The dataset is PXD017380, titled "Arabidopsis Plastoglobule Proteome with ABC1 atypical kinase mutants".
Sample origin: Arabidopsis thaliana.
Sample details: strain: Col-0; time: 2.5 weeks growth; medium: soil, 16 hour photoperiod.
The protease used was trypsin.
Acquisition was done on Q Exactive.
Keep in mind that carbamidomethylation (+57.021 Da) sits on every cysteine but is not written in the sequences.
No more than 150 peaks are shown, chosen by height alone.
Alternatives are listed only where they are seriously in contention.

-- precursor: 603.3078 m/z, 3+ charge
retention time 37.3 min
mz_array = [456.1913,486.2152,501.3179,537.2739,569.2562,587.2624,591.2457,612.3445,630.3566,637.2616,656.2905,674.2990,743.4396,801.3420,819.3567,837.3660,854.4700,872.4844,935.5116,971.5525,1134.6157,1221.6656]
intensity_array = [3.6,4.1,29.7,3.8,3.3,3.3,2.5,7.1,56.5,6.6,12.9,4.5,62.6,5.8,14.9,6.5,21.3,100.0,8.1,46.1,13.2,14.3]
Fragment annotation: 872.4844 (y7) | 743.4396 (y6) | 630.3566 (y5) | 971.5525 (y8) | 501.3179 (y4) | 854.4700 (y7-H2O) | 819.3567 (b8-H2O) | 1134.6157 (y9) | 656.2905 (b7-H2O) | 612.3445 (y5-H2O) | 837.3660 (b8) | 674.2990 (b7) | 569.2562 (b6-H2O) | 587.2624 (b6)
Match: TVAGEESYVELENVIR (0.90)
Modified residues: none
Mass error: +0.9 ppm
Backbone bonds with an ion: 7 of 15
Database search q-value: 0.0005
Neutral mass: 1806.902 Da